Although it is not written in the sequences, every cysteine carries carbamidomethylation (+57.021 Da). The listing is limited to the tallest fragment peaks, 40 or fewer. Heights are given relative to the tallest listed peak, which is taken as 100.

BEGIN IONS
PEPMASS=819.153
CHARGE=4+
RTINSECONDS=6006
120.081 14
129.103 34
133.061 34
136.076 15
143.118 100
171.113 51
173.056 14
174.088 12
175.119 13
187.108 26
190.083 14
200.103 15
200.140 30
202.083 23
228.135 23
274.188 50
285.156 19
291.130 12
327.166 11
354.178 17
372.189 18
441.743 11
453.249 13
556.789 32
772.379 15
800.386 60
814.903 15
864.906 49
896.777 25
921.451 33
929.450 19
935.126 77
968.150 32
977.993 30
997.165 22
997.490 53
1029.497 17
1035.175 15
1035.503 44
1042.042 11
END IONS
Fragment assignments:
175.12,y1
274.19,y2
441.74,y7²⁺
556.79,y9²⁺
800.39,y14²⁺
864.91,y15²⁺
921.45,y16²⁺
977.99,y17²⁺
1042.04,y18²⁺
896.78,y23³⁺
935.13,y24³⁺
968.15,y25³⁺
1035.18,y27³⁺
171.11,b2
285.16,b3
372.19,b4
354.18,b4-H2O
453.25,b5-H2O
143.12,a2
814.90,p-NH3⁴⁺
174.09,internal NS-CO
187.11,internal SV
200.14,internal LN-CO
202.08,internal NS
228.14,internal LN
120.08,immonium F
1035.50,y27³⁺ iso1
Peptide call: GLNSVDTNQDFKLLEGSVEDTEERPPEVR [99%]
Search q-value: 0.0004 | Observed mass: 3272.583 Da

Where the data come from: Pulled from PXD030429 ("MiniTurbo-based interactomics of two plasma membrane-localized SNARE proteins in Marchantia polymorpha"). Species sampled: Marchantia polymorpha. Peptides were generated by digestion with trypsin. The peptide ions were fragmented by HCD; the mass spectrometer was Q Exactive.